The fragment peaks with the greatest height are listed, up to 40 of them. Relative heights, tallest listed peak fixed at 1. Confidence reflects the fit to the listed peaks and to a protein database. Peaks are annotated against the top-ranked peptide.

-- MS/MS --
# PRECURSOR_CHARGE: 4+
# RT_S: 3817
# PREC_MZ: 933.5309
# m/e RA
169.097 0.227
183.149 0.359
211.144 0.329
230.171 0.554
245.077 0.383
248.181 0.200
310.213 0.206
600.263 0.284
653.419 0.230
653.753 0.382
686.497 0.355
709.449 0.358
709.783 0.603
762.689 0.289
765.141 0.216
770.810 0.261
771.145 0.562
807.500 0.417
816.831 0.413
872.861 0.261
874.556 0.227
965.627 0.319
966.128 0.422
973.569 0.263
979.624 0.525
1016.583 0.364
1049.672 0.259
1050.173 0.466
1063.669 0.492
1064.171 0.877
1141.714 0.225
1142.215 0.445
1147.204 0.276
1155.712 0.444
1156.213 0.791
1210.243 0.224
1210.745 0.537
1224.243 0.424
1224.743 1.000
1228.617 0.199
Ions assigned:
1224.743,b19++ isotope
1064.171,b16++ isotope
1156.213,b18++ isotope
709.783,b16+++ isotope
771.145,b18+++ isotope
230.171,whole tag
979.624,b14++
1063.669,b16++
1155.712,b18++
1224.243,b19++
245.077,y2-H2O
653.753,b14+++ isotope
709.449,b16+++
686.497,b2
600.263,PASTNE internal
1147.204,b18-NH3++
770.810,b18+++
653.419,b14+++
874.556,b12++
310.213,VPL internal
Peptide call: (+229.16)-VK(+229.16)PTLMAVRPPVPLPAPSHPASTNEPIVLED - about even

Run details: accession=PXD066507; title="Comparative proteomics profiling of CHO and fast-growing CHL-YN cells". The sample was sourced from Cricetulus griseus. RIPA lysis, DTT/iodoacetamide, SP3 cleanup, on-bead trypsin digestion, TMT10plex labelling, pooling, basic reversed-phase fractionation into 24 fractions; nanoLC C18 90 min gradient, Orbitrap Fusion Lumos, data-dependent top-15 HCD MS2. Sample conditions: tmt channels: CHO-K1-IgG cells, CHL-YN-IgG cells, lung tissue (triplicates); fraction: 24. The peptides result from digestion with trypsin. Spectra were acquired by HCD fragmentation; the instrument was Orbitrap Fusion Lumos.